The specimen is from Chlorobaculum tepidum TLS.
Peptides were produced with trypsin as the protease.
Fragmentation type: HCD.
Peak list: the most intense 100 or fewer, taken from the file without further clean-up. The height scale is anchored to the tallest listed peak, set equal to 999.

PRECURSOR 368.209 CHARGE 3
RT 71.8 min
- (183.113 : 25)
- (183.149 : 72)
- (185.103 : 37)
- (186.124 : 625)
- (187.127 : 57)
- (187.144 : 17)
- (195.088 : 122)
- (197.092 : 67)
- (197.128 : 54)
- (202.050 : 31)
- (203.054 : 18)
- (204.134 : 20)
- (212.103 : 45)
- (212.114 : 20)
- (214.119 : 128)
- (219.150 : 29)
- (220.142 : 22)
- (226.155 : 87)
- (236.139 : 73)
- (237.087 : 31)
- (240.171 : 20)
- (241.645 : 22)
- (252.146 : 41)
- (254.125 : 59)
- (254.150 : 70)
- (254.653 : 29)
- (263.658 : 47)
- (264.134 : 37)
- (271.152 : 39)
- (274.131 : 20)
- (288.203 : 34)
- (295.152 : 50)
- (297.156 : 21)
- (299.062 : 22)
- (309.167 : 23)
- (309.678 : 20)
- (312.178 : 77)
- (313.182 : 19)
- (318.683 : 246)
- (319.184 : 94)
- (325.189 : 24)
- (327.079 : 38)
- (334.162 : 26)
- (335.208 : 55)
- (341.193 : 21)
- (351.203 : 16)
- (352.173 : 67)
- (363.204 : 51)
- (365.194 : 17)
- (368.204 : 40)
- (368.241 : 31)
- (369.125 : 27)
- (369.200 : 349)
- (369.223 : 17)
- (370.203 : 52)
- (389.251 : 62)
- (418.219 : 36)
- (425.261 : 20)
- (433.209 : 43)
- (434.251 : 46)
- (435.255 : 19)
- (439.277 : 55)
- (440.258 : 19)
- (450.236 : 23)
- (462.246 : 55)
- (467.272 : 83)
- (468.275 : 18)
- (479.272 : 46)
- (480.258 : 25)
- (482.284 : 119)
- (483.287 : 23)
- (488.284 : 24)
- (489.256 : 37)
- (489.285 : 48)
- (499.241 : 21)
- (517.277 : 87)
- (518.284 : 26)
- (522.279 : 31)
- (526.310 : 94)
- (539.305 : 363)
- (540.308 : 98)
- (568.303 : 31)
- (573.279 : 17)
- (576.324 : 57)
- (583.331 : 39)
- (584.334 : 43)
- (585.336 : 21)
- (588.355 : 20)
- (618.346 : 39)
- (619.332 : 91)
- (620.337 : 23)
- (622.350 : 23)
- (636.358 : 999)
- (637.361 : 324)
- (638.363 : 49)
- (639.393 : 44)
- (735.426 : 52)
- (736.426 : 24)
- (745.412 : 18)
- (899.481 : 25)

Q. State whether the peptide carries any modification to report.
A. No, there is none to report.

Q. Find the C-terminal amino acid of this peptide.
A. R, that is, arginine.

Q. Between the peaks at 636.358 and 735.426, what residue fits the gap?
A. With a residue mass of 99.068, valine (V) matches the gap of 99.068.

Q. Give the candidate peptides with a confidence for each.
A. NVGPVPGIGHR (99%)

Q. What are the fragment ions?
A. y3^2 (185.103), a2 (186.124), a2 M+1 (187.127), int GH (195.088), b2-17 (197.092), int PV (197.128), b2 (214.119), y4^2 (241.645), int VGP (254.150), y2-17 (295.152), y2 (312.178), y2 M+1 (313.182), y6^2 (318.683), y6^2 M+1 (319.184), int PGIG (325.189), int GPVP (351.203), y3-17 (352.173), int GIGH (365.194), b5-17 (450.236), int PGIGH (462.246), y4 (482.284), y4 M+1 (483.287), y5-17 (522.279), y5 (539.305), y5 M+1 (540.308), y6-17 (619.332), y6-17 M+1 (620.337), y6 (636.358), y6 M+1 (637.361), y6 M+2 (638.363), y7 (735.426), y7 M+1 (736.426)

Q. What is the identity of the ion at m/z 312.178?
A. You are looking at y2 at m/z 312.178, which corresponds to the last 2 residues (HR), charge 1+.

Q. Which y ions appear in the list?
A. y2, y3, y4, y5, y6 and y7.

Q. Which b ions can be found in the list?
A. b2.